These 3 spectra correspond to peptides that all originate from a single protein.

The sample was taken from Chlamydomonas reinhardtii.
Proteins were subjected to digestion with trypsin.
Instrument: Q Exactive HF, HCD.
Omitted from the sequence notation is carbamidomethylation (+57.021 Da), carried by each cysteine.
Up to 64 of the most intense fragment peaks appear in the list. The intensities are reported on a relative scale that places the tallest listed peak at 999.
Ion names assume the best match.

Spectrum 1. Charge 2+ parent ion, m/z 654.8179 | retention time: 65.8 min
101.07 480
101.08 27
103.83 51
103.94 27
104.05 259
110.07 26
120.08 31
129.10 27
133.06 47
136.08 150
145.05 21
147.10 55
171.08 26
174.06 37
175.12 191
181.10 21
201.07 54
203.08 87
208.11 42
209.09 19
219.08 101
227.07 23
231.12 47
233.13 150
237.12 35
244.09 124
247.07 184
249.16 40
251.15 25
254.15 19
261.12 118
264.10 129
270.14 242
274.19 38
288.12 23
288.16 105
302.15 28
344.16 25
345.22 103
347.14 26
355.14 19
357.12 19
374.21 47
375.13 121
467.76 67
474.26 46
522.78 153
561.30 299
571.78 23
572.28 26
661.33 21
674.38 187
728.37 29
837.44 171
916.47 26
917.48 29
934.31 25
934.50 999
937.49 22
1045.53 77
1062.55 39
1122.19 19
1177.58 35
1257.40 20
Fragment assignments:
175.12 y(1)
274.19 y(2)
345.22 y(3)
474.26 y(4)
561.30 y(5)
674.38 y(6)
837.44 y(7)
934.50 y(8)
467.76 y(8) 2+
1062.55 y(9)
1177.58 y(10)
247.07 b(2)
375.13 b(3)
917.48 y(8)-NH3
1045.53 y(9)-NH3
522.78 y(9)-H2O 2+
357.12 b(3)-H2O
219.08 a(2)
347.14 a(3)
233.13 internal-PY-CO
244.09 internal-DQ
261.12 internal-PY
374.21 internal-PYL
101.07 imm. Q
104.05 imm. M
136.08 imm. Y
Leading candidate: MDQPYLSEAVR
How sure: secure

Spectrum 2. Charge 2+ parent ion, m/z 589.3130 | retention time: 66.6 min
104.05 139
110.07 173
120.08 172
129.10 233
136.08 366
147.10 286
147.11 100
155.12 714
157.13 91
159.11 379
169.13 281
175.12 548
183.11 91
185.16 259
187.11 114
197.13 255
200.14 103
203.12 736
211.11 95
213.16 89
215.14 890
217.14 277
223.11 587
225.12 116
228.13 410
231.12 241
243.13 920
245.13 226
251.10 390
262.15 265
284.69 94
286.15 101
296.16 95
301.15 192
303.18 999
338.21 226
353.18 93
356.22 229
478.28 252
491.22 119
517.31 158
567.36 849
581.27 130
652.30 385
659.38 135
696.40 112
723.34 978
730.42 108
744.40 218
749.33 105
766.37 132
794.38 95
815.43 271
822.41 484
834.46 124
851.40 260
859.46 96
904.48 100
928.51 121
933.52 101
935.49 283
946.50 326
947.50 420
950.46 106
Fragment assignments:
175.12 y(1)
303.18 y(2)
581.27 y(4)
652.30 y(5)
723.34 y(6)
822.41 y(7)
935.49 y(8)
243.13 b(2)
356.22 b(3)
286.15 y(2)-NH3
225.12 b(2)-H2O
338.21 b(3)-H2O
215.14 a(2)
136.08 imm. Y
Leading candidate: ELLVAAYDQR
How sure: secure

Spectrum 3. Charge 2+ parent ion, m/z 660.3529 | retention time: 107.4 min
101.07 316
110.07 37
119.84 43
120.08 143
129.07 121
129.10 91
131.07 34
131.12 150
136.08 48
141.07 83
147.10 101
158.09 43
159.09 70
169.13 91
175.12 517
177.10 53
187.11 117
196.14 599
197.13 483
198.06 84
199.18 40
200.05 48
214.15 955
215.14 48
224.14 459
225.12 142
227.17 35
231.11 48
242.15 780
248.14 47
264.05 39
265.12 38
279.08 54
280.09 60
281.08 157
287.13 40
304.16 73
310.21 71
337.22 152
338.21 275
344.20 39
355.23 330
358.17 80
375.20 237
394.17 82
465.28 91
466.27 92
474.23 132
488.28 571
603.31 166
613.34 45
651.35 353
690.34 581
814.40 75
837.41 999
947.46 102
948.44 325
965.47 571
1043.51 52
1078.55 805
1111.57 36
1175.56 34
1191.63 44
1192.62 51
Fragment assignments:
175.12 y(1)
304.16 y(2)
375.20 y(3)
488.28 y(4)
603.31 y(5)
690.34 y(6)
837.41 y(7)
965.47 y(8)
1078.55 y(9)
1191.63 y(10)
242.15 b(2)
355.23 b(3)
158.09 y(1)-NH3
287.13 y(2)-NH3
358.17 y(3)-NH3
947.46 y(8)-H2O
948.44 y(8)-NH3
474.23 y(8)-H2O 2+
224.14 b(2)-H2O
225.12 b(2)-NH3
337.22 b(3)-H2O
338.21 b(3)-NH3
465.28 b(4)-H2O
466.27 b(4)-NH3
613.34 b(5)-NH3
814.40 b(7)-H2O
101.07 a(1)
214.15 a(2)
651.35 precursor-H2O 2+
199.18 internal-LL-CO
227.17 internal-LL
120.08 imm. F
1192.62 y(10) iso1
Leading candidate: QLLQFSDIAER
How sure: secure

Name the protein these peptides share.
Uncharacterized protein (CHLRE_02g091900v5, A0A2K3E1D8).

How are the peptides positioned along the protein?
ELLVAAYDQR (713-722), QLLQFSDIAER (824-834), MDQPYLSEAVR (984-994).

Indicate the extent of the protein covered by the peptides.
In residues: 32 of 1109, or 3%.